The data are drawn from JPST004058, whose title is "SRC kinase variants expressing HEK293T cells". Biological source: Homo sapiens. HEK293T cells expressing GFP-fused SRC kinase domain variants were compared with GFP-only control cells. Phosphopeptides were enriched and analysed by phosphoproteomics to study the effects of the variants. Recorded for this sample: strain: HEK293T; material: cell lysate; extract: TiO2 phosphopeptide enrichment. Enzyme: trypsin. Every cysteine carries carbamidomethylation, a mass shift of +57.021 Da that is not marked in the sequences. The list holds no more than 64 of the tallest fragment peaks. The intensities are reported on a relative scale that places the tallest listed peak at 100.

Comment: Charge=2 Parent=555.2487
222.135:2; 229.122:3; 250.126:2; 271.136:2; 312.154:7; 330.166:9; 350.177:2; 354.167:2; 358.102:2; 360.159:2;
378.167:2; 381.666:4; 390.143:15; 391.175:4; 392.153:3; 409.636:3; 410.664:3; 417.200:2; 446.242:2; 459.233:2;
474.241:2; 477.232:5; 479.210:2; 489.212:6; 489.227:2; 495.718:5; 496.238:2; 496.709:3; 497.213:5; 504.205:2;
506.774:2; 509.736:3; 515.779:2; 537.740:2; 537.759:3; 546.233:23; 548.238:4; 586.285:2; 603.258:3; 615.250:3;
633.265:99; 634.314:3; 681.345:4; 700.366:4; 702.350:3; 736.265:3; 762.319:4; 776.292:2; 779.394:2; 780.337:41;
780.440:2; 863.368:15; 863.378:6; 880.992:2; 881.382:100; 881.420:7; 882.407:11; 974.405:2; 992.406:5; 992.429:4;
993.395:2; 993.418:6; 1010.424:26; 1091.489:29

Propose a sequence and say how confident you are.
VETFSGVY[+79.9663]K (confident)

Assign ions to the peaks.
{"y2": 390.143, "y3": 489.212, "y4": 546.233, "y5": 633.265, "y6": 780.337, "y7": 881.382, "y8": 1010.424, "b3": 330.166, "b4": 477.232, "y5-H2O": 615.250, "y6-H2O": 762.319, "y6-H2O 2+": 381.666, "y7-H2O": 863.368, "y8-H2O": 992.406, "y8-NH3": 993.395, "y8-H2O 2+": 496.709, "b3-H2O": 312.154, "b7-H2O": 702.350, "int(ETF-H2O)": 360.159, "int(ETF)": 378.167, "y8-H2O M+1": 993.418}

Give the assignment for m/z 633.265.
The ion at m/z 633.265 is y5, corresponding to the last 5 residues (SGVYK), charge 1+.